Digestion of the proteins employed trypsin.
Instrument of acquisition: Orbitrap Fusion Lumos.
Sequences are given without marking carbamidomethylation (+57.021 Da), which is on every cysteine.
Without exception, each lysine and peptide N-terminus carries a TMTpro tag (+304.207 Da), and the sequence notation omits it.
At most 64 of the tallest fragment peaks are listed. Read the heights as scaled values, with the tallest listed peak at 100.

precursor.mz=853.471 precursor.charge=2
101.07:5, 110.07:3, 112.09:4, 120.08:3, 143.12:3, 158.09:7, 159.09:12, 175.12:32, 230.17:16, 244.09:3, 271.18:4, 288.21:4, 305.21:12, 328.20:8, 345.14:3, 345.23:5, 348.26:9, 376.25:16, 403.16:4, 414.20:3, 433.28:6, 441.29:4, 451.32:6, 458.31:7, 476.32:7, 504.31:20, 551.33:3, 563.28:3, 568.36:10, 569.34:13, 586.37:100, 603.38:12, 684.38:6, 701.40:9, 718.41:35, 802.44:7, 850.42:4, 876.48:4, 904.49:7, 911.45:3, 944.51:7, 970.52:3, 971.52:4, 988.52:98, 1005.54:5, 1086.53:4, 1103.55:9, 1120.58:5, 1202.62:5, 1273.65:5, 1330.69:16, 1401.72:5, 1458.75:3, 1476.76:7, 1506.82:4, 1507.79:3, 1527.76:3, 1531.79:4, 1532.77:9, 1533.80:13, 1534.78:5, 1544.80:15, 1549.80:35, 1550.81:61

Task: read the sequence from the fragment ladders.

Taking the precursor at m/z 853.471 with its charge of 2+, we get a neutral mass of 1704.927 Da.

y ions, from the C-terminus, starting at water plus a proton (19.018):
y1 175.12: +156.10 = R
y2 288.21: +113.09 = L/I
y3 345.23: +57.02 = G
y4 458.31: +113.08 = L/I
y5 586.37: +128.06 = Q
y6 701.40: +115.03 = D
y7 802.44: +101.04 = T
y8 988.52: +186.08 = W
y9 1103.55: +115.03 = D
y10 1202.62: +99.07 = V
y11 1273.65: +71.03 = A
y12 1330.69: +57.04 = G
MH+ minus the last y ion: 375.24 = A with the terminal +304.21

With a proton (1.007) as the starting point, the b ladder from the N-terminus reads:
b1 376.25: +375.24 = A with the terminal +304.21
b2 433.28: +57.03 = G
b3 504.31: +71.03 = A
b4 603.38: +99.07 = V
b5 718.41: +115.03 = D
b6 904.49: +186.08 = W
b7 1005.54: +101.05 = T

The peptide comes out as AGAVDWTDQLGLR, calculated mass 1704.912 Da. Note that the steps do not separate L from I.

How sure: 99%
Labelled peaks: 586.37 y5+ | 988.52 y8+ | 718.41 b5+ | 175.12 y1+ | 504.31 b3+ | 1330.69 y12+ | 376.25 b1+ | 569.34 y5-NH3+ | 603.38 b4+ | 159.09 immonium W | 305.21 intact tag | 1103.55 y9+ | 701.40 y6+ | 348.26 a1+ | 328.20 y3-NH3+ | 904.49 b6+ | 458.31 y4+ | 476.32 a3+ | 158.09 y1-NH3+ | 802.44 y7+ | 684.38 y6-NH3+ | 433.28 b2+ | 1202.62 y10+ | 1273.65 y11+ | 345.23 y3+ | 1401.72 b11-NH3+ | 1005.54 b7+ | 101.07 immonium Q | 271.18 y2-NH3+ | 441.29 y4-NH3+ | 1086.53 y9-NH3+ | 1531.79 b12+ | 112.09 immonium R-NH3 | 403.16 internal DWT | 288.21 y2+ | 970.52 y8-H2O+ | 244.09 internal DQ | 345.14 internal TDQ